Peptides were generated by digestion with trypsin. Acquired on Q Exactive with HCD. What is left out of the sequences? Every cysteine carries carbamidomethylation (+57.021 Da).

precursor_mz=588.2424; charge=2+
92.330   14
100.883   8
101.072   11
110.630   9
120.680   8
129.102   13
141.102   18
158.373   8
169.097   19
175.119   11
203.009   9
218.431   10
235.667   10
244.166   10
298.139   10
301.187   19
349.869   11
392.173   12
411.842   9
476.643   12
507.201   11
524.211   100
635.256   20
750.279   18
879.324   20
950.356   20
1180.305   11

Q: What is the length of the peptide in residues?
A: The peptide has 11 residues.

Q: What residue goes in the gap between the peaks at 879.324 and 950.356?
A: The match is alanine (A): gap 71.032, residue mass 71.037.

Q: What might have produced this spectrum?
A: GAPAEDQDCGR
Chance of being right: 0.99

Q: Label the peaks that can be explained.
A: a2 101.072; internal AP-CO 141.102; internal AP 169.097; y1 175.119; internal PAE 298.139; y3 392.173; y4 507.201; y9²⁺ 524.211; y5 635.256; y6 750.279; y7 879.324; y8 950.356

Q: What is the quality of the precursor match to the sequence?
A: Error +2.5 ppm vs. calculated m/z 588.2409.

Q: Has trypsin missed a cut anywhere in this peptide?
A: Zero.